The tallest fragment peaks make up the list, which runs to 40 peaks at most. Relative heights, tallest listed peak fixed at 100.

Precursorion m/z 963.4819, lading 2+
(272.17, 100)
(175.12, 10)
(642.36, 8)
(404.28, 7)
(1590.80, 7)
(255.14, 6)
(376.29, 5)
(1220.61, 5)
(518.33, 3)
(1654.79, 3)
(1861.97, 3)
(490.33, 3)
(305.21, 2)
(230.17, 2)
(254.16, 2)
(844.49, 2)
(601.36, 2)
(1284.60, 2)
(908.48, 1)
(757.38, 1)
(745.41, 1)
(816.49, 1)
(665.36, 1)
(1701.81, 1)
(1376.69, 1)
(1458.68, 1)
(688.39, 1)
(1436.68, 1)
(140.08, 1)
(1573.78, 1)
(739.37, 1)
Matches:
  (tmtpro)-VNM(ox)SGVSSSN(deam)GVVDPR (0.99)
Mods: a TMTpro tag on the N-terminus, oxidation on M3 and deamidation on N10; Theoretical neutral mass: 1924.9485 Da; Precursor mass error: +0.4 ppm; Intensity explained: 93%; Bond coverage: 8 of 15; Order not shown by the fragments: S4-V6, G11-D14
Fragment matches: 175.12: y1, 254.16: y2-H2O, 255.14: y2-NH3, 272.17: y2, 305.21: cleaved tag, 376.29: a1, 404.28: b1, 490.33: a2, 518.33: b2, 601.36: b3-CH4SO, 642.36: y6, 665.36: b3, 688.39: b4-CH4SO, 739.37: y7-H2O, 757.38: y7, 844.49: b6-CH4SO, 908.48: b6, 1220.61: b10-CH4SO, 1284.60: b10, 1376.69: b12-CH4SO, 1458.68: y15-CH4SO, 1590.80: b14-CH4SO, 1654.79: b14

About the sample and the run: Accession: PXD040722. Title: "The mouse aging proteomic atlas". The biological source of the sample is Mus musculus. Conditions of this sample: strain: C57BL/6J; genotype: wild type; mixed in run: ages 6, 15, 24 and 30 months. The sample was digested using trypsin. Acquired on Orbitrap Fusion Lumos.